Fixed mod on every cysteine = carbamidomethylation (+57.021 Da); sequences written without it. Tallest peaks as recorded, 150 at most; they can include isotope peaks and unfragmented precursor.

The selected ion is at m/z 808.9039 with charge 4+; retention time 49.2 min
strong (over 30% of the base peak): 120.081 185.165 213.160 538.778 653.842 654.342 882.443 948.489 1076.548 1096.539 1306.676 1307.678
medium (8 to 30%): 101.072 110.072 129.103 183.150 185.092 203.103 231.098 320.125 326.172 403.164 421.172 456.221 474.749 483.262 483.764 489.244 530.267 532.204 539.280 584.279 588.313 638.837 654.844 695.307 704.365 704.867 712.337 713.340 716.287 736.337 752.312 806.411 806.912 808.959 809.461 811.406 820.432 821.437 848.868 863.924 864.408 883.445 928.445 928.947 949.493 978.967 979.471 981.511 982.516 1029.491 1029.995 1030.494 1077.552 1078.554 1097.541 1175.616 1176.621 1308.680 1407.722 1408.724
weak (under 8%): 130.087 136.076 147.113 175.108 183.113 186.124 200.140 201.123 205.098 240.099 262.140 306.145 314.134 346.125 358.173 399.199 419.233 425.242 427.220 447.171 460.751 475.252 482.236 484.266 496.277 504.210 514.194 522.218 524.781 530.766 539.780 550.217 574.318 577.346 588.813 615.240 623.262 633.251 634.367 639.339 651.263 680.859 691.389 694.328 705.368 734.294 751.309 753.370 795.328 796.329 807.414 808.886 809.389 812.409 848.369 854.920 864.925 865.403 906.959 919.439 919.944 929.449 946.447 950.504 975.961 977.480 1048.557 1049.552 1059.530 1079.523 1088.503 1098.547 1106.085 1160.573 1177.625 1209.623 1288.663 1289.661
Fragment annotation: 147.113 -> y1 +K, 262.140 -> y2 +D, 399.199 -> y3 +H, 456.221 -> y4 +G, 584.279 -> y5 +Q, 712.337 -> y6 +Q, 811.406 -> y7 +V, 882.443 -> y8 +A, 981.511 -> y9 +V, 1096.539 -> y10 +D, 1209.623 -> y11 +I, 1306.676 -> y12 +P, 653.842 -> y12²⁺, 1407.722 -> y13 +T, 704.365 -> y13²⁺, 806.411 -> y15²⁺ +GF, 863.924 -> y16²⁺ +D, 928.445 -> y17²⁺ +E, 978.967 -> y18²⁺ +T, 1029.491 -> y19²⁺ +T, 213.160 -> b2 +VL, 577.346 -> b5 +LNH, 634.367 -> b6 +G, 691.389 -> b7 +G, 820.432 -> b8 +E, 948.489 -> b9 +Q, 474.749 -> b9²⁺, 1076.548 -> b10 +Q, 538.778 -> b10²⁺, 1175.616 -> b11 +V, 588.313 -> b11²⁺, 638.837 -> b12²⁺ +T, 129.103 -> y1-H2O, 130.087 -> y1-NH3, 694.328 -> y6-H2O, 695.307 -> y6-NH3, 1079.523 -> y10-NH3, 1288.663 -> y12-H2O, 854.920 -> y16-H2O²⁺, 919.439 -> y17-H2O²⁺, 1059.530 -> b10-NH3, 530.267 -> b10-NH3²⁺, 185.165 -> a2, 1048.557 -> a10, 175.108 -> int TT-CO, 183.113 -> int VT-H2O, 185.092 -> int TT-H2O, 201.123 -> int VT, 203.103 -> int TT, 205.098 -> int GF, 231.098 -> int TE, 306.145 -> int GFT, 320.125 -> int DGF, 326.172 -> int PID, 346.125 -> int TED, 421.172 -> int DGFT, 425.242 -> int PIDV, 427.220 -> int TPID, 447.171 -> int TTED, 496.277 -> int PIDVA, 101.072 -> immonium Q, 110.072 -> immonium H, 120.081 -> immonium F, 475.252 -> b9²⁺ isotope, 530.766 -> b10-NH3²⁺ isotope, 539.280 -> b10²⁺ isotope, 539.780 -> b10²⁺ 2nd isotope, 588.813 -> b11²⁺ isotope, 639.339 -> b12²⁺ isotope, 654.342 -> y12²⁺ isotope, 654.844 -> y12²⁺ 2nd isotope, 704.867 -> y13²⁺ isotope, 705.368 -> y13²⁺ 2nd isotope, 713.340 -> y6 isotope, 806.912 -> y15²⁺ isotope, 807.414 -> y15²⁺ 2nd isotope, 812.409 -> y7 isotope, 821.437 -> b8 isotope, 883.445 -> y8 isotope, 919.944 -> y17-H2O²⁺ isotope, 928.947 -> y17²⁺ isotope, 929.449 -> y17²⁺ 2nd isotope, 949.493 -> b9 isotope, 950.504 -> b9 2nd isotope, 979.471 -> y18²⁺ isotope, 982.516 -> y9 isotope, 1029.995 -> y19²⁺ isotope, 1030.494 -> y19²⁺ 2nd isotope, 1077.552 -> b10 isotope, 1078.554 -> b10 2nd isotope, 1097.541 -> y10 isotope, 1098.547 -> y10 2nd isotope, 1176.621 -> b11 isotope, 1177.625 -> b11 2nd isotope, 1289.661 -> y12-H2O isotope, 1307.678 -> y12 isotope, 1308.680 -> y12 2nd isotope, 1408.724 -> y13 isotope
Candidate: VLLNHGGEQQVTTEDGFTPIDVAVQQGHDK (99%)
PTMs: none | Chemical formula: C139H218N40O49 | Monoisotopic mass: 3231.5796 Da | Precursor error: +2.1 ppm | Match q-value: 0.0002

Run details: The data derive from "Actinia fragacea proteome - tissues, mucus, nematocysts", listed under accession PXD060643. Sampled organism(s): Actinia fragacea. Sample conditions: extract: SDT buffer protein extract, trypsin digest. Enzyme: trypsin. The fragmentation method was HCD, and the measurements were made on Q Exactive HF.